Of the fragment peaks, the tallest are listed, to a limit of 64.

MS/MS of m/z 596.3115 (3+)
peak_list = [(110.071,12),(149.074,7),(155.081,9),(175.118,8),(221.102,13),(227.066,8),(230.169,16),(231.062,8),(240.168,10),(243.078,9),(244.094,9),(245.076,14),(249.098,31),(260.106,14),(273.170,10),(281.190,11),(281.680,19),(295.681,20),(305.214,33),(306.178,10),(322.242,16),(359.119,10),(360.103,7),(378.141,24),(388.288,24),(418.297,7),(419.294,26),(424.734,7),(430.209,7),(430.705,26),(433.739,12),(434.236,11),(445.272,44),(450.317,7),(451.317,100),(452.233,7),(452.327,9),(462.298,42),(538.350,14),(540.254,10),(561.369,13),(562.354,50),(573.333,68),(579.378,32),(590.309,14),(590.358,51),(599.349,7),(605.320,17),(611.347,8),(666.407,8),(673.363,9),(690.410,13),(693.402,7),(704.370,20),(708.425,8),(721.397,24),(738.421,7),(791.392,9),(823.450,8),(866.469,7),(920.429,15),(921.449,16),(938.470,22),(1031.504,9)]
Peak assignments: {"int. DE-18": 227.066, "int. DD": 231.062, "int. QD": 244.094, "int. DE": 245.076, "int. QM": 260.106, "y2-17^2": 281.680, "b2^2": 295.681, "intact tag": 305.214, "int. QDD": 359.119, "int. DDE": 360.103, "y1": 451.317, "b1": 462.298, "b6^2": 540.254, "y2-18": 561.369, "a2": 562.354, "b2-17": 573.333, "y2": 579.378, "precursor-18^3": 590.309, "b2": 590.358, "y3-18": 690.410, "a3": 693.402, "b3-17": 704.370, "y3": 708.425, "b3": 721.397, "y4": 823.450, "y5-17": 921.449, "y5": 938.470}
Proposed peptide: (tmtpro)-R(cit)QMQDDEQK(tmtpro)
Match confidence: 0.90
Other contenders: -
Modified residues: a TMTpro tag on the N-terminus, citrullination on R1 and a TMTpro tag on K9
Molecular formula: C61[13C]14H125N17[15N]4O26S
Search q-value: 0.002
Observed mass: 1785.913 Da

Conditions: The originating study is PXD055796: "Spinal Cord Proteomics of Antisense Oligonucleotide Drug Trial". Sampled organism(s): Homo sapiens. Recorded for this sample: run type: fraction series; material: spinal cord tissue; extract: high-pH reversed-phase peptide fraction; fraction: 43. The sample was digested using trypsin. Spectra from Orbitrap Astral, fragmentation method HCD.